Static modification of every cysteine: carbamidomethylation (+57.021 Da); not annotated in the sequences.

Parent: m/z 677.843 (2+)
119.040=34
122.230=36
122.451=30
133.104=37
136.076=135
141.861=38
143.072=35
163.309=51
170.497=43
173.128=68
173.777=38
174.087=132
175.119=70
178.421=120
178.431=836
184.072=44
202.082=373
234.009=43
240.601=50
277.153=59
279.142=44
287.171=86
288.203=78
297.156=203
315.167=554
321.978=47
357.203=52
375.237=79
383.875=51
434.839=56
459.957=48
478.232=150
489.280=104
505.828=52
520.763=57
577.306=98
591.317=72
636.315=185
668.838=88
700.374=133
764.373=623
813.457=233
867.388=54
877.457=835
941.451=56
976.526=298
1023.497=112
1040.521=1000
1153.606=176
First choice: NSLYLQM[Oxidation]NSLR (confidence 0.99)
Mods: oxidation on M7; Elemental formula: C57H95N17O19S; Calculated monoisotopic mass: 1353.6711 Da; Explained intensity: 76%; Backbone bonds with an ion: 9 of 10; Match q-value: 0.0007; Order not fixed by the main ion series: N1-S2
Peak annotations: [(175.119, "y1"), (288.203, "y2"), (375.237, "y3"), (489.280, "y4"), (636.315, "y5"), (764.373, "y6"), (877.457, "y7"), (1040.521, "y8"), (520.763, "y8(2+)"), (1153.606, "y9"), (577.306, "y9(2+)"), (202.082, "b2"), (315.167, "b3"), (478.232, "b4"), (591.317, "b5"), (700.374, "y6-CH4SO"), (813.457, "y7-CH4SO"), (976.526, "y8-CH4SO"), (1023.497, "y8-NH3"), (184.072, "b2-H2O"), (297.156, "b3-H2O"), (174.087, "a2"), (287.171, "a3"), (668.838, "precursor-H2O(2+)"), (277.153, "LY internal"), (136.076, "immonium Y")]

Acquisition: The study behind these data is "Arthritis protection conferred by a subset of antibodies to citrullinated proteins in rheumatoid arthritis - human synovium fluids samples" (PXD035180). Sample: Homo sapiens. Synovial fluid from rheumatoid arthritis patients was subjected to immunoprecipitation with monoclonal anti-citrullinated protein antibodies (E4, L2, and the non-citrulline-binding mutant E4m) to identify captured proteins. Experimental condition: material: synovial fluid, immunoprecipitated; clinical group: rheumatoid arthritis. Digestion: trypsin. Measured on Orbitrap Fusion Lumos (HCD).